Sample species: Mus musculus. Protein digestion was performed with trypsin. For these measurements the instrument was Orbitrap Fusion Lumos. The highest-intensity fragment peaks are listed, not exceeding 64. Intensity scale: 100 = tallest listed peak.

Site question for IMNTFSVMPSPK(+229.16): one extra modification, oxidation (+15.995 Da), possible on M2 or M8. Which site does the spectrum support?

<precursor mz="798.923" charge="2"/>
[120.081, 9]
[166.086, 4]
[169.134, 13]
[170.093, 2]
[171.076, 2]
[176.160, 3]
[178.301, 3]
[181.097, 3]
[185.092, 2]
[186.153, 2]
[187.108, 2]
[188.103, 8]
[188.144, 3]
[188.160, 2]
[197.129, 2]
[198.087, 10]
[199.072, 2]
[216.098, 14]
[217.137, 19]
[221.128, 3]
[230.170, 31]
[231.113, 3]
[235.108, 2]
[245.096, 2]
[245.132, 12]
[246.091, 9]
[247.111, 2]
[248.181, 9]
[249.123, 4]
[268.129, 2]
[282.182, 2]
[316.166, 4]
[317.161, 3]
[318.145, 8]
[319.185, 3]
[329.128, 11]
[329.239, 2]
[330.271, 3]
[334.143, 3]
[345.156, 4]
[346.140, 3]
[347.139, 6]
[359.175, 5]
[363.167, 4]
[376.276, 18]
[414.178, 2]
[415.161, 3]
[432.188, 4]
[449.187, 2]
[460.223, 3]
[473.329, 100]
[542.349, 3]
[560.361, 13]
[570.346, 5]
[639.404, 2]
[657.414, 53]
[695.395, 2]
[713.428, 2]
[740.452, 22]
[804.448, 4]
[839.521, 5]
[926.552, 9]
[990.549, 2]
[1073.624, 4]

The modified residue is M8: IMNTFSVM(+15.99)PSPK(+229.16). The fragment evidence, b2 at 245.132, b3 at 359.175 and y5 at 804.448, agrees with M8 but not with M2.

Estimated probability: 0.99
Fragment ions: 376.276 (y1), 473.329 (y2), 560.361 (y3), 657.414 (y4), 804.448 (y5), 990.549 (y7), 245.132 (b2), 359.175 (b3), 460.223 (b4), 542.349 (y3-H2O), 639.404 (y4-H2O), 740.452 (y5-CH4SO), 839.521 (y6-CH4SO), 926.552 (y7-CH4SO), 1073.624 (y8-CH4SO), 217.137 (a2), 185.092 (int. PS), 187.108 (int. SV), 188.103 (int. NT-CO), 198.087 (int. NT-H2O), 216.098 (int. NT), 221.128 (int. TF-CO), 231.113 (int. TF-H2O), 235.108 (int. FS), 245.096 (int. M(+15.99)P), 246.091 (int. MN), 247.111 (int. VM(+15.99)), 249.123 (int. TF), 329.128 (int. MNT-H2O), 334.143 (int. SVM(+15.99)), 345.156 (int. NTF-H2O), 347.139 (int. MNT), 363.167 (int. NTF), 120.081 (F immonium), 230.170 (intact tag)